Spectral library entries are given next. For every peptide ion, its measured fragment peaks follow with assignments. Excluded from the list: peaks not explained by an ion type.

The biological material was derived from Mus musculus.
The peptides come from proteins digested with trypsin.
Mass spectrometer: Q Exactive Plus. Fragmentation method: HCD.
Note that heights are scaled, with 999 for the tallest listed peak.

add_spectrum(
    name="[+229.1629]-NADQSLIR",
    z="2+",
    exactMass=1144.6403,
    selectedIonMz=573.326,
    mzs=np.array([112.0869, 157.1079, 158.0920, 175.1184, 216.0971, 230.1694, 271.1753, 288.2021, 316.2166, 329.1813, 344.2121, 384.2592, 387.2534, 401.2852, 415.2493, 488.3174, 530.2759, 564.3184, 564.8141, 598.3651, 599.3477, 616.3757, 658.3330, 717.3692, 727.3539, 728.3448, 731.4027, 745.3644, 802.4393, 830.4553, 840.4384, 841.4286, 858.4473, 971.5322]),
    intensities=np.array([43, 31, 171, 999, 34, 482, 187, 73, 65, 31, 189, 41, 62, 32, 113, 48, 655, 54, 121, 75, 73, 630, 209, 76, 163, 34, 39, 450, 120, 86, 64, 39, 243, 84]),
    assignment=["imm R-NH3", "y1-H2O", "y1-NH3", "y1", "internal-QS", "intact tag", "y2-NH3", "y2", "a1", "internal-QSL", "b1", "y3-NH3", "a2", "y3", "b2", "y4", "b3", "precursor-H2O^2", "precursor-NH3^2", "y5-H2O", "y5-NH3", "y5", "b4", "a5", "b5-H2O", "b5-NH3", "y6", "b5", "y7", "a6", "b6-H2O", "b6-NH3", "b6", "b7"]
)
Match confidence: 99%

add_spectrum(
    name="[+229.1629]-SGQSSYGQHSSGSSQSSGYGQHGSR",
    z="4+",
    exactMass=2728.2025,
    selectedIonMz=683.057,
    mzs=np.array([101.0710, 110.0712, 136.0753, 175.1182, 195.0871, 225.0974, 228.6186, 283.6417, 319.1711, 321.1580, 402.6890, 431.1998, 456.2293, 502.2795, 581.2762, 589.3103, 624.2817, 624.7931, 641.3093, 658.3341, 676.3435, 678.8045, 687.8106, 696.8153, 731.3270, 740.3311, 740.8345, 774.8448, 804.3706, 838.8711, 861.3932, 896.4242, 948.4258, 996.4855, 1024.4847, 1035.4574]),
    intensities=np.array([95, 908, 999, 108, 100, 94, 180, 83, 438, 80, 82, 79, 352, 197, 212, 135, 100, 203, 498, 134, 250, 84, 90, 139, 219, 87, 102, 249, 165, 96, 245, 117, 214, 118, 421, 245]),
    assignment=["imm Q", "imm H", "imm Y", "y1", "internal-HG", "internal-HS", "y4^2", "y5-H2O^2", "y3", "y6^2", "y7^2", "y8^2", "y4", "b3", "b9^2", "b4", "y6-NH3", "b10^2", "y6", "b5-H2O", "b5", "precursor-NH3^4", "b12-H2O^2", "b12^2", "b13-H2O^2", "b13^2", "b13^2 isotope", "b14-H2O^2", "y7", "b15-H2O^2", "y8", "b7", "y9", "a8", "b8", "y10"]
)
Match confidence: 99%

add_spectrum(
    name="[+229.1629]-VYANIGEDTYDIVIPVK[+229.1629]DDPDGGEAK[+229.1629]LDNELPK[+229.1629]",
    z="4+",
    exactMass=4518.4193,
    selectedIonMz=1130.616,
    mzs=np.array([136.0755, 187.0710, 217.0813, 230.1697, 301.2429, 329.2378, 376.2747, 380.1442, 456.1711, 473.3275, 492.3009, 495.1709, 563.3378, 586.4120, 669.4125, 677.3802, 743.4537, 762.4697, 784.4376, 790.4637, 829.4962, 847.4846, 864.9952, 908.8368, 909.1701, 946.5319, 971.0349, 971.5361, 976.5274, 1028.5498, 1091.5542, 1192.6038, 1290.1853, 1290.6865, 1362.7516, 1363.2534, 1470.6914, 1583.7651, 1584.7773, 1795.9210]),
    intensities=np.array([311, 63, 86, 999, 216, 384, 206, 111, 61, 829, 211, 81, 187, 125, 95, 380, 64, 62, 317, 343, 200, 125, 235, 141, 285, 65, 273, 420, 160, 65, 141, 75, 72, 179, 170, 332, 213, 57, 67, 61]),
    assignment=["imm Y", "internal-GE", "internal-DT", "intact tag", "a1", "b1", "y1", "internal-DTY", "internal-PDGGE", "y2", "b2", "internal-DTYD", "b3", "y3", "internal-PVK[+229.1629]D", "b4", "y9^2", "a5", "internal-PVK[+229.1629]DD", "b5", "y5", "b6", "y12^2", "y19^3", "y19^3 isotope", "y20^3", "y14^2", "y14^2 isotope", "b7", "y15^2", "b8", "b9", "b19^2", "b19^2 isotope", "y19^2", "y19^2 isotope", "b11", "b12", "b12 isotope", "b14"]
)
Match confidence: 90%

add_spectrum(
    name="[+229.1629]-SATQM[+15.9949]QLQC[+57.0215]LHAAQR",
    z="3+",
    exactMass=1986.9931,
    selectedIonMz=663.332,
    mzs=np.array([101.0709, 110.0711, 158.0916, 175.1181, 230.1692, 291.6573, 374.2130, 388.2374, 445.2498, 471.2736, 489.2853, 582.3059, 617.3425, 764.3755, 828.4316, 855.4211, 892.4366, 983.4753]),
    intensities=np.array([350, 926, 458, 999, 957, 166, 171, 159, 424, 169, 318, 283, 595, 148, 160, 308, 77, 239]),
    assignment=["imm Q", "imm H", "y1-NH3", "y1", "intact tag", "y5^2", "y3", "b2", "y4", "b3-H2O", "b3", "y5", "b4", "b5", "b6-CH4SO", "y7", "b6", "y8"]
)
Match confidence: 98%

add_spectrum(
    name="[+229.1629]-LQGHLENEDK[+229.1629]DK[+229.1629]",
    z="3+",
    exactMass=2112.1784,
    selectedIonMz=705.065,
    mzs=np.array([110.0714, 195.0874, 230.1696, 315.2586, 323.1456, 333.1989, 343.2535, 376.2746, 424.7828, 443.3175, 471.3119, 473.2913, 482.2968, 491.3008, 528.3333, 546.8183, 603.8383, 637.3964, 659.3496, 665.3920, 668.3593, 699.0613, 699.3908, 724.9019, 778.4753, 793.4319, 821.9392, 848.5588, 869.4592, 877.4573, 885.9699, 907.5183, 1206.6705, 1265.6277, 1335.7018]),
    intensities=np.array([132, 42, 999, 141, 36, 59, 239, 490, 379, 31, 164, 51, 85, 55, 118, 27, 109, 73, 27, 132, 43, 49, 125, 69, 62, 59, 78, 70, 131, 63, 50, 51, 34, 93, 27]),
    assignment=["imm H", "internal-GH", "intact tag", "a1", "internal-QGH", "b4^2", "b1", "y1", "y3^2", "a2", "b2", "y2-H2O", "y4^2", "y2", "b3", "y5^2", "y6^2", "a4", "y7-H2O^2", "b4", "y7^2", "precursor-H2O^3", "precursor-NH3^3", "y8^2", "b5", "y9^2", "y10^2", "y3", "b11^2", "y11-NH3^2", "y11^2", "b6", "y6", "b9", "y7"]
)
Match confidence: 99%